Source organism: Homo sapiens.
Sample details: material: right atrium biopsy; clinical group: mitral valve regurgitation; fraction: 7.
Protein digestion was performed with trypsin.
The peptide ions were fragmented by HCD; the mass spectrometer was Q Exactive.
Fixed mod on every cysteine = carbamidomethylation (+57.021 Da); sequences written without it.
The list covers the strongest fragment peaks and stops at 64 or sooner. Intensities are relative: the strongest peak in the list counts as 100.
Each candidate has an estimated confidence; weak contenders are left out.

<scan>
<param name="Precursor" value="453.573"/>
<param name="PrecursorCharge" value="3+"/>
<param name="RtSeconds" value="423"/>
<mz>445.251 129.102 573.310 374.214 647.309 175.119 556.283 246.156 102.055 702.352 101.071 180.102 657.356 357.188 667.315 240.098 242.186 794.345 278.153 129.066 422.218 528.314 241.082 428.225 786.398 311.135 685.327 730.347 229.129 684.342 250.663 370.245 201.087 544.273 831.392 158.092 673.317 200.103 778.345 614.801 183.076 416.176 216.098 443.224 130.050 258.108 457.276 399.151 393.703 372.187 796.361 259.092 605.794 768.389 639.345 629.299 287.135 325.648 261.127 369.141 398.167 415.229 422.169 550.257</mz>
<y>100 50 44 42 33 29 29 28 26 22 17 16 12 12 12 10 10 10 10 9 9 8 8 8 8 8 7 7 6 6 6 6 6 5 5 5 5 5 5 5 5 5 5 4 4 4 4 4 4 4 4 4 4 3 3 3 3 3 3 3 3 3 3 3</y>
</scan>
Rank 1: LKQSAEEQAQAR
Match probability: 0.95
Modified residues: none
Formula: C55H95N19O21
Monoisotopic mass: 1357.6950 Da
Cleavages seen: 10 of 11
Source protein: Plectin (PLEC, Q15149)
Neutral mass: 1357.697 Da
Peak assignments: 175.119 y1+ | 246.156 y2+ | 374.214 y3+ | 445.251 y4+ | 573.310 y5+ | 702.352 y6+ | 831.392 y7+ | 242.186 b2+ | 370.245 b3+ | 457.276 b4+ | 528.314 b5+ | 657.356 b6+ | 786.398 b7+ | 393.703 b7++ | 158.092 y1-NH3+ | 229.129 y2-NH3+ | 357.188 y3-NH3+ | 428.225 y4-NH3+ | 556.283 y5-NH3+ | 684.342 y6-H2O+ | 685.327 y6-NH3+ | 550.257 y10-H2O++ | 614.801 y11-NH3++ | 639.345 b6-H2O+ | 768.389 b7-H2O+ | 183.076 internal AE-H2O | 200.103 internal QA | 201.087 internal AE | 216.098 internal QS | 240.098 internal EQ-H2O | 241.082 internal EE-H2O | 258.108 internal EQ | 259.092 internal EE | 287.135 internal QSA | 415.229 internal KQSA | 416.176 internal QSAE | 101.071 imm Q | 102.055 imm E